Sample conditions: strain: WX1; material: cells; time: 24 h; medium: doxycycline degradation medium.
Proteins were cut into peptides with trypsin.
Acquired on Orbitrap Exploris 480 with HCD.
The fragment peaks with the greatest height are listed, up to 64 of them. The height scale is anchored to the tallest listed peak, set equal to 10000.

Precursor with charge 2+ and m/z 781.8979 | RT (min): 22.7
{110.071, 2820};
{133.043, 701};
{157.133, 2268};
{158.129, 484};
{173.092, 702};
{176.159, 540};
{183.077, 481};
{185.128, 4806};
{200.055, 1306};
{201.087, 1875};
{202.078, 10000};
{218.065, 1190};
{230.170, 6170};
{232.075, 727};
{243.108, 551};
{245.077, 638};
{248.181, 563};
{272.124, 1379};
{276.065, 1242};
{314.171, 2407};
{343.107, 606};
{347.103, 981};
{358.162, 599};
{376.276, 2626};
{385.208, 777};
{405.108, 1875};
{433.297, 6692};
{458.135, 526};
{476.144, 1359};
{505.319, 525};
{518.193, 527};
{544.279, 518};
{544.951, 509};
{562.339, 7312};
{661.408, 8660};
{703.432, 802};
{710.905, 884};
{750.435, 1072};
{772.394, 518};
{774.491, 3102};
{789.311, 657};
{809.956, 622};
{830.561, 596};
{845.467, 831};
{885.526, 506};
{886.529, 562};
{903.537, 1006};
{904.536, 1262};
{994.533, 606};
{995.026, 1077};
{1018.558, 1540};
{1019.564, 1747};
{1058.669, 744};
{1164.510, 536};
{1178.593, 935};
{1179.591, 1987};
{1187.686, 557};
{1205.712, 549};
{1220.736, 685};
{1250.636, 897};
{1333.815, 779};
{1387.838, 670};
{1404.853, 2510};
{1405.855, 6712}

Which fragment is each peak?
* 376.28 = y1
* 433.30 = y2
* 562.34 = y3
* 661.41 = y4
* 774.49 = y5
* 903.54 = y6
* 1018.56 = y7
* 1178.59 = y8
* 185.13 = b2
* 314.17 = b3
* 385.21 = b4
* 789.31 = b7
* 885.53 = y6-H2O
* 157.13 = a2
* 272.12 = internal AEA
* 347.10 = internal AC(+57.02)D
* 358.16 = internal DEI
* 405.11 = internal C(+57.02)DE
* 476.14 = internal EAC(+57.02)D
* 518.19 = internal C(+57.02)DEI
* 133.04 = immonium C(cam)
* 230.17 = whole tag
* 886.53 = y6-H2O M+1
* 1019.56 = y7 M+1

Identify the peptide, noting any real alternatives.
1) IAEAC(+57.02)DEIVEGK(+229.16) | secure, 99%

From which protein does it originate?
Aspartate ammonia-lyase (aspA, A0A411DQZ0, Chryseobacterium indologenes), residues 75 to 86.

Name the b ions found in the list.
b2, b3, b4 and b7.